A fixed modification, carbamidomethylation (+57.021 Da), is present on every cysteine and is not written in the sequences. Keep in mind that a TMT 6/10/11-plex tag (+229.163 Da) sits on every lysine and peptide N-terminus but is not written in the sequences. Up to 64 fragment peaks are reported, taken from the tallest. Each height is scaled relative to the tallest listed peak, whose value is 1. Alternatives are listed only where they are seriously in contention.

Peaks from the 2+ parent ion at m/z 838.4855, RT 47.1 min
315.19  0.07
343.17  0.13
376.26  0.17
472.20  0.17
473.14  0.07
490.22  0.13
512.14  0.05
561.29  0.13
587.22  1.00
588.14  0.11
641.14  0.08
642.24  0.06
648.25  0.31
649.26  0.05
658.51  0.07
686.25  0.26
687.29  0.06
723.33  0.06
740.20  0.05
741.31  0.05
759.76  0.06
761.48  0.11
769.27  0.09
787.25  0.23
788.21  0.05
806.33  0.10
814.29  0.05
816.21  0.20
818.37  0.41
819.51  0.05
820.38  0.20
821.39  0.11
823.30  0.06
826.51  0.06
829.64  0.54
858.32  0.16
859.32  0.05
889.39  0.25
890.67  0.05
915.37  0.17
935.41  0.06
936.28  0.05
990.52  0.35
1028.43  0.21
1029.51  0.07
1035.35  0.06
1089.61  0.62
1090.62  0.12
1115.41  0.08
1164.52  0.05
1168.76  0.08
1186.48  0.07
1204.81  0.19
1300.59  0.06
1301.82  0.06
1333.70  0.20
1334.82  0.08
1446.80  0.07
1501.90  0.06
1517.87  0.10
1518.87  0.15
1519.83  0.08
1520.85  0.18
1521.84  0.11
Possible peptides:
1) IEDVTAGLSANK | 0.99
PTMs: only the fixed ones | Share of listed intensity explained: 70% | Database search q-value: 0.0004 | Protein match: Pleckstrin homology domain-containing family A member 7 (PLEKHA7, Q6IQ23) | Organism: Homo sapiens | Order not shown by the fragments: none
Fragment annotation: y1 = 376.26; y2 = 490.22; y3 = 561.29; y4 = 648.25; y5 = 761.48; y6 = 818.37; y7 = 889.39; y8 = 990.52; y9 = 1089.61; y11 = 1333.70; b1 = 343.17; b2 = 472.20; b3 = 587.22; b4 = 686.25; b5 = 787.25; b6 = 858.32; b7 = 915.37; b8 = 1028.43; b9 = 1115.41; b11 = 1300.59; b5-H2O = 769.27; a1 = 315.19; p-H2O^2 = 829.64; b3 iso1 = 588.14; y4 iso1 = 649.26; b4 iso1 = 687.29; b5 iso1 = 788.21; y6 iso1 = 819.51; b6 iso1 = 859.32; b8 iso1 = 1029.51; y9 iso1 = 1090.62; y11 iso1 = 1334.82

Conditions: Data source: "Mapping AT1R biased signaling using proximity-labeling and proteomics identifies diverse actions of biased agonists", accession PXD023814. The biological source of the sample is Homo sapiens. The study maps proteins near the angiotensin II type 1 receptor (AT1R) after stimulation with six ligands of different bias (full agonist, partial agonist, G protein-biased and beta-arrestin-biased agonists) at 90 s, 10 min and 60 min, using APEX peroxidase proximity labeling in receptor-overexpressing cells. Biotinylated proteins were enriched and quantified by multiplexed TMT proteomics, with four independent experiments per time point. The sample: material: cells (streptavidin-enriched proximity-labeled proteins); genotype: doxycycline-inducible AT1R-APEX overexpression; extract: biotin-streptavidin enrichment; method: TMT multiplexed labeling, Orbitrap. The digesting enzyme was trypsin. Fragmentation method: CID. MS2 resolution: low (0.5 m/z tolerance).